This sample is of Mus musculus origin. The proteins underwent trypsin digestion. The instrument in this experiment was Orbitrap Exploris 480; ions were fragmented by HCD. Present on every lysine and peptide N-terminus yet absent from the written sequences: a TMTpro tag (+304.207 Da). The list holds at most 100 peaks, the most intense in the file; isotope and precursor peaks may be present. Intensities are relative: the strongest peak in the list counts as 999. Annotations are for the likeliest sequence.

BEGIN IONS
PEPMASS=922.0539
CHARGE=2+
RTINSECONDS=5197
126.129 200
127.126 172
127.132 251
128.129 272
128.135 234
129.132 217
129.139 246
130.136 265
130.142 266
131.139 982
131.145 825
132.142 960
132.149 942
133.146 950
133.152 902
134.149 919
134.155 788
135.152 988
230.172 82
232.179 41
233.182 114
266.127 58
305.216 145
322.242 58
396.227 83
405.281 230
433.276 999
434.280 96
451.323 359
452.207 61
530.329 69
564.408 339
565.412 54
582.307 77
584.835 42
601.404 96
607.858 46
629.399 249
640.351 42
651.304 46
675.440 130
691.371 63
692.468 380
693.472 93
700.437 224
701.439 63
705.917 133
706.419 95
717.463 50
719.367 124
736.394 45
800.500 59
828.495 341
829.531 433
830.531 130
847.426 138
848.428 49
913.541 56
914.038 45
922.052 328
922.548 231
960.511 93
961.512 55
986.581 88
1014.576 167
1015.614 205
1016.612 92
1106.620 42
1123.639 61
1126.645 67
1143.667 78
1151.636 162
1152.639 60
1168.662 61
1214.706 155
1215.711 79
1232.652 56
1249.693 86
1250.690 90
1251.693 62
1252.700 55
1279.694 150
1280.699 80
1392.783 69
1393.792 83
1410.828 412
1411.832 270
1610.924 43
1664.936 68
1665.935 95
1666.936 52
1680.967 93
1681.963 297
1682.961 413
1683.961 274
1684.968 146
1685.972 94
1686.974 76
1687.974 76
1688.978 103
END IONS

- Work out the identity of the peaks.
  y1 +K at 451.32, y2 +L at 564.41, y3 +Q at 692.47, y4 +H at 829.53, y5 +W at 1015.61, y6 +Q at 1143.67, y7 +A at 1214.71, y7^2+ at 607.86, y9 +PV at 1410.83, y9^2+ at 705.92, b1 +Q at 433.28, b2 +P at 530.33, b3 +V at 629.40, b4 +A at 700.44, b5 +Q at 828.50, b6 +W at 1014.58, b7 +H at 1151.64, b8 +Q at 1279.69, b8^2+ at 640.35, b9 +L at 1392.78, y3-NH3 at 675.44, y6-NH3 at 1126.65, y9-NH3 at 1393.79, a1 at 405.28, a3 at 601.40, a5 at 800.50, a6 at 986.58, a7 at 1123.64, a8 at 1251.69, precursor-NH3^2+ at 913.54, precursor^2+ at 922.05, internal HQ at 266.13, internal PVAQ at 396.23, internal QWH at 452.21, internal PVAQW at 582.31, internal PVAQWH at 719.37, tag ion at 305.22, tag reporter at 126.13, tag reporter at 127.13, tag reporter at 127.13, tag reporter at 128.13, tag reporter at 128.14, tag reporter at 129.13, tag reporter at 129.14, tag reporter at 130.14, tag reporter at 130.14, tag reporter at 131.14, tag reporter at 131.15, tag reporter at 132.14, tag reporter at 132.15, tag reporter at 133.15, tag reporter at 133.15, tag reporter at 134.15, tag reporter at 134.16, tag reporter at 135.15, b1 isotope at 434.28, y2 isotope at 565.41, y3 isotope at 693.47, b4 isotope at 701.44, y9^2+ isotope at 706.42, y4 isotope at 830.53, precursor-NH3^2+ isotope at 914.04, precursor^2+ isotope at 922.55, y5 isotope at 1016.61, b7 isotope at 1152.64, y7 isotope at 1215.71, a8 isotope at 1252.70, b8 isotope at 1280.70, y9 isotope at 1411.83

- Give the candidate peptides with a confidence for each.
  QPVAQWHQLK
Probability correct: 0.99

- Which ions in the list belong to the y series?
  y1, y2, y3, y4, y5, y6, y7 and y9.

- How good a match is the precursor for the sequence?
  The theoretical value, m/z 922.0453, yields a relative error of +9.3 ppm.

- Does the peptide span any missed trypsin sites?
  It has none.

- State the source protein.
  Synaptotagmin-7 (Syt7, Q9R0N7), residues 393 to 402.